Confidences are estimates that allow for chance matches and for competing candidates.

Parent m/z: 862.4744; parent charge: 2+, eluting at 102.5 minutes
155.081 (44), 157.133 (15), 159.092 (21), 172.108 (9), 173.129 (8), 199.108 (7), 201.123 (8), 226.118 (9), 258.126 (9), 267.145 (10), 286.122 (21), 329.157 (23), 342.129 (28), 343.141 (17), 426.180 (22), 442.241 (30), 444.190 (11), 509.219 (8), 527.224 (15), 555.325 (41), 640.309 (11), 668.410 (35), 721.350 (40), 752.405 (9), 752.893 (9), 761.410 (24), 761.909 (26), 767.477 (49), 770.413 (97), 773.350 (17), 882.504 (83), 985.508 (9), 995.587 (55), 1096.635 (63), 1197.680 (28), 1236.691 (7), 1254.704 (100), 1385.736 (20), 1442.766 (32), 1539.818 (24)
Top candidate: ALPGMGTTIDVILIN[Ammonia-loss]GR
Confidence in the match: medium, 70%
Next best: none
Neutral mass: 1722.934 Da
Fragment annotation: 155.081 internal PG; 157.133 a2; 286.122 internal PGM; 329.157 y3; 343.141 internal PGMG; 442.241 y4; 444.190 internal PGMGT; 555.325 y5; 668.410 y6; 761.410 y15-H2O++; 761.909 y15-H2O++ isotope; 767.477 y7; 770.413 y15++; 882.504 y8; 995.587 y9; 1096.635 y10; 1197.680 y11; 1236.691 y12-H2O; 1254.704 y12; 1385.736 y13; 1442.766 y14; 1539.818 y15

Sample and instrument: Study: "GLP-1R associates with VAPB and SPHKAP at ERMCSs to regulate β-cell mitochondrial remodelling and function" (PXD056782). Material from Rattus norvegicus was analysed. Cleaved with trypsin. Which instrument and fragmentation? Q Exactive and HCD.